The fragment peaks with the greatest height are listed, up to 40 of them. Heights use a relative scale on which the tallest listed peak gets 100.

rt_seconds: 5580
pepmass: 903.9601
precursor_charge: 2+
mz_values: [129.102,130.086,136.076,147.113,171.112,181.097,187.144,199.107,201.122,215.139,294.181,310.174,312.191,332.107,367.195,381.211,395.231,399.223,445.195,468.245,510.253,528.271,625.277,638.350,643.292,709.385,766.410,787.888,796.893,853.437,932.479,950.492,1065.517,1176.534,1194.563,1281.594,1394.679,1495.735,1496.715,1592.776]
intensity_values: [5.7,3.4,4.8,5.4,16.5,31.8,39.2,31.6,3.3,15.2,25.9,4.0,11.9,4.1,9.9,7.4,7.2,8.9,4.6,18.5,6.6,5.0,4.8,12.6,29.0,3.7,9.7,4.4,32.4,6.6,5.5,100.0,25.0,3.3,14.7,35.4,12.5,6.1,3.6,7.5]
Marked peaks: y1 = 147.113, y2 = 310.174, y3 = 367.195, y4 = 468.245, y6 = 638.350, y7 = 709.385, y8 = 766.410, y9 = 853.437, y10 = 950.492, y11 = 1065.517, y12 = 1194.563, y13 = 1281.594, y14 = 1394.679, y15 = 1495.735, y16 = 1592.776, y16^2 = 796.893, b2 = 215.139, b3 = 312.191, y1-18 = 129.102, y1-17 = 130.086, y10-18 = 932.479, y16-18^2 = 787.888, b3-18 = 294.181, b4-18 = 395.231, a2 = 187.144, int. GI = 171.112, int. PT-18 = 181.097, int. PT = 199.107, int. LS = 201.122, int. SED = 332.107, int. PTLS = 399.223, int. LSED = 445.195, int. PTLSED = 643.292, Imm-Y = 136.076
ID: TLPTLSEDPSGAGITGYK
Certainty: 0.99
Other possibilities: none found
PTMs: none
Precursor mass error: +0.5 ppm
Bonds covered: 15 of 17
Protein: Transient receptor potential cation channel subfamily V member 2 (Trpv2, Q9WTR1)

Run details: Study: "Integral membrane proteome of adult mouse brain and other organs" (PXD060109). The sample was taken from Mus musculus. Sample details: genotype: wild type; material: spleen; extract: integral membrane fraction (carbonate-extracted); time: adult. The digest was prepared with trypsin.